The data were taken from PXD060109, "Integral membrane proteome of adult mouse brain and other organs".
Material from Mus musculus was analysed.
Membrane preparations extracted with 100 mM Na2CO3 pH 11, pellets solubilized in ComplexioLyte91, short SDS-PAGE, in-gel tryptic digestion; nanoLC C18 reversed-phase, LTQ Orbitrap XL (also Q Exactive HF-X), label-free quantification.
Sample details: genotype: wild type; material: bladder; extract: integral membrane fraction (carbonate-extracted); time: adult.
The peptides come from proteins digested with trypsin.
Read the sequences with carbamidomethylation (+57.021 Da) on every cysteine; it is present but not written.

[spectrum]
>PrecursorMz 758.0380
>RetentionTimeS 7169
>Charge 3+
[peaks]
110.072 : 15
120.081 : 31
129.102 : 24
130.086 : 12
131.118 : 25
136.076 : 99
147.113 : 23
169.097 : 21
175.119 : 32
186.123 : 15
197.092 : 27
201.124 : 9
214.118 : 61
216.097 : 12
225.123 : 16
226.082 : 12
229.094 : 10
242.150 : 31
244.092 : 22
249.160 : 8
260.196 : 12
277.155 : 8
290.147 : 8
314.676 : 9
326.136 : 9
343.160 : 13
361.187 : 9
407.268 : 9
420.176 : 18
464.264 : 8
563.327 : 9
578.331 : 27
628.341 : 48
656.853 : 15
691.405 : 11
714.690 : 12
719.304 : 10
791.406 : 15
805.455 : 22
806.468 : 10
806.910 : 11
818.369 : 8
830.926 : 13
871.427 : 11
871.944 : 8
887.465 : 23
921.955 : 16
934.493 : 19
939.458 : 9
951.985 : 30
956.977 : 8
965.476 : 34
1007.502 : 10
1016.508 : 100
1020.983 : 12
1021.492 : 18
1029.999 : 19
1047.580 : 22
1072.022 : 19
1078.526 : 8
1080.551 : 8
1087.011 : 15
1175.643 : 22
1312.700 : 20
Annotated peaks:
m/z 147.113: y1 +K
m/z 260.196: y2 +I
m/z 407.268: y3 +F
m/z 578.331: y5 +GN
m/z 691.405: y6 +I
m/z 805.455: y7 +N
m/z 934.493: y8 +E
m/z 1047.580: y9 +L
m/z 1175.643: y10 +Q
m/z 1312.700: y11 +H
m/z 656.853: y11++
m/z 806.910: y13++ +NW
m/z 871.427: y14++ +Q[+0.9840]
m/z 921.955: y15++ +T
m/z 965.476: y16++ +S
m/z 1029.999: y17++ +E
m/z 1087.011: y18++ +N
m/z 214.118: b2 +VN
m/z 343.160: b3 +E
m/z 129.102: y1-H2O
m/z 130.086: y1-NH3
m/z 956.977: y16-NH3++
m/z 1020.983: y17-H2O++
m/z 1021.492: y17-NH3++
m/z 1078.526: y18-NH3++
m/z 197.092: b2-NH3
m/z 326.136: b3-NH3
m/z 186.123: a2
m/z 216.097: internal-NE-CO
m/z 226.082: internal-NE-H2O
m/z 242.150: internal-QL
m/z 244.092: internal-NE
m/z 110.072: Imm-H
m/z 120.081: Imm-F
Best candidate: VNESTQ[+0.9840]NWHQLENIGNFIK
Certainty: 80%
Not ruled out: VNESTQN[+0.9840]WHQLENIGNFIK 15%